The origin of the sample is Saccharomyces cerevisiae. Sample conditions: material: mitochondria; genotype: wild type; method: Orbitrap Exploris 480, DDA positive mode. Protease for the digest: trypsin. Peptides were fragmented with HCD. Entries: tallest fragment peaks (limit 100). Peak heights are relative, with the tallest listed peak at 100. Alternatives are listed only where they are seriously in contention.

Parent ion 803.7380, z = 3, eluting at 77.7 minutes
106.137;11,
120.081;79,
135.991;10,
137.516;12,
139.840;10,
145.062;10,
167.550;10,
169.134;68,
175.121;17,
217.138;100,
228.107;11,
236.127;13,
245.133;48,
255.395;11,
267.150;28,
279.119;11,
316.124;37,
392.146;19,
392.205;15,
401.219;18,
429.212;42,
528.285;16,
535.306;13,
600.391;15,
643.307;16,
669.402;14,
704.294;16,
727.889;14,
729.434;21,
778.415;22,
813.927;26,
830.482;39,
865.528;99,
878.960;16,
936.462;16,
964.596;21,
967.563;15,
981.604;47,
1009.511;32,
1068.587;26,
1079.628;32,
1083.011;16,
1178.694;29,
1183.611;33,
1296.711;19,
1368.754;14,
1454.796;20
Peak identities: y1 (175.121), y5 (600.391), y6 (729.434), y7 (830.482), y9 (1068.587), y10 (1183.611), y11 (1296.711), y13 (1454.796), y13(2+) (727.889), y14(2+) (778.415), y15(2+) (813.927), y18(2+) (1009.511), b2 (245.133), b3 (392.205), a2 (217.138), int. MF (279.119), int. FDE (392.146), imm(F) (120.081)
Candidate: IMFFDEATSALDTHTEQALLR
Confidence: 0.99
Alternatives: none close
Modifications: none
Chemical formula: C106H165N27O35S
Theoretical neutral mass: 2408.1682 Da
Bonds covered: 12 of 20
Organism: Saccharomyces cerevisiae
Measured neutral mass: 2408.192 Da
Stretches of unproven order: I1-M2, F4-E6, S9-A10, T13-H14, Q17-L20